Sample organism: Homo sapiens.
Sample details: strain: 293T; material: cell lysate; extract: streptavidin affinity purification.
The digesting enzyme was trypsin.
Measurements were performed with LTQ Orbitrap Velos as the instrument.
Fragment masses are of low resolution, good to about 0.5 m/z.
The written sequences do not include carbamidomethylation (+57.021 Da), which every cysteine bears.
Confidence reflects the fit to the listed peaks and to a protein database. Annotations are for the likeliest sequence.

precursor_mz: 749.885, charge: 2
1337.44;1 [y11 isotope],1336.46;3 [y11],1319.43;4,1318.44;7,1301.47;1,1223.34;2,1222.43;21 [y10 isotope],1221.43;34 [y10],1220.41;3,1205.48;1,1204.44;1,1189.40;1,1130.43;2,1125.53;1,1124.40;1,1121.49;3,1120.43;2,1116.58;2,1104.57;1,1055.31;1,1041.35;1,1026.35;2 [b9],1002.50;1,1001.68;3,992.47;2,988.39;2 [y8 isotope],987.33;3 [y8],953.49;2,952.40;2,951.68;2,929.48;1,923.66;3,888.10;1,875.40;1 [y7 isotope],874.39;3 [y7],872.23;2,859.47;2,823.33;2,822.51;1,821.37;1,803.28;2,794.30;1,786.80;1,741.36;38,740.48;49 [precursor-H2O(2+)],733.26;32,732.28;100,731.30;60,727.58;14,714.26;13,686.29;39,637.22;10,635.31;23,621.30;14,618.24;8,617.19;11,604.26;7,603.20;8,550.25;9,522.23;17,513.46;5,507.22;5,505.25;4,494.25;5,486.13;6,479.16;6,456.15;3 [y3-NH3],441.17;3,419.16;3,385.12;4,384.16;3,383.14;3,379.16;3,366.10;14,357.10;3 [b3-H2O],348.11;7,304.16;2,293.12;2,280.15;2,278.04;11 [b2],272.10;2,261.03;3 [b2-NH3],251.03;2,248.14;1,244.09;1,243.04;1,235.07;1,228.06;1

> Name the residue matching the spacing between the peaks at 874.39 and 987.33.
Between the peaks lies a gap of 112.94, matching leucine or isoleucine (L/I), for which the residue mass is 113.08.

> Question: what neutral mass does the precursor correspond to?
Computed: 1497.755 Da. Method: (m/z − 1.00728) × 2.

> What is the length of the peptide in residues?
12 residues in total.

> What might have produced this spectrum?
1) R(+6.02)DPHLACVAYER(+6.02) (99%)

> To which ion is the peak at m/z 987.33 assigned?
That peak, m/z 987.33, is y8: the last 8 residues (LACVAYER), charge 1+.

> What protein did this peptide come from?
Clathrin heavy chain 2 (CLTCL1, P53675), residues 912 to 923; it is shared, with other genes numbering 1.

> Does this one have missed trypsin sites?
No, none.

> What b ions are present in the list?
b2 and b9.